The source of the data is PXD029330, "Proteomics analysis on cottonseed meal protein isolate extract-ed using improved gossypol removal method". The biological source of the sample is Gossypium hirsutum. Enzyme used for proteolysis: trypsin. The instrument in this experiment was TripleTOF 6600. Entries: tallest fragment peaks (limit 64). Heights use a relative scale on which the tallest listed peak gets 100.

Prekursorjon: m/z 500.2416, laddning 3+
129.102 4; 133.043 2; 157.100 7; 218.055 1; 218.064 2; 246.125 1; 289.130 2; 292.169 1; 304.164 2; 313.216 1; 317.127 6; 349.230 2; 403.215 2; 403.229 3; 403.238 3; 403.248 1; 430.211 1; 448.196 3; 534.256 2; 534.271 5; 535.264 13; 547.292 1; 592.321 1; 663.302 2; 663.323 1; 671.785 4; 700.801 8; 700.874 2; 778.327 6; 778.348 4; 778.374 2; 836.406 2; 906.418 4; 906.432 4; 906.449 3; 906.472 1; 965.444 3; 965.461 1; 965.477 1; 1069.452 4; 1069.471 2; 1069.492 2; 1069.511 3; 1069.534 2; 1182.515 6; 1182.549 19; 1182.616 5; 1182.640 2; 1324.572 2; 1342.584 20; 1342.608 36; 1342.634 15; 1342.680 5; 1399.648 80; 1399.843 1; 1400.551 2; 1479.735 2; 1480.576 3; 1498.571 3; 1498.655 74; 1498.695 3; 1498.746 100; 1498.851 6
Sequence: VGC[Carbamidomethyl]IYKDEMVER
Confidence in the match: secure
Other possibilities: none close
PTMs: carbamidomethylation on C3; Formula: C63H103N17O21S2; Theoretical neutral mass: 1497.6956 Da; Observed mass: 1497.703 Da
Annotated peaks: a2 = 129.102, imm. C(cam) = 133.043, b2 = 157.100, a3 = 289.130, y2 = 304.164, b3 = 317.127, y3 = 403.229, b4 = 430.211, y4 = 534.271, y10-NH3²⁺ = 663.302, y5 = 663.323, y6 = 778.348, b7 = 836.406, y7 = 906.432, b8 = 965.444, y8 = 1069.492, b11 = 1324.572, y10 = 1342.608, y11 = 1399.648, precursor = 1498.695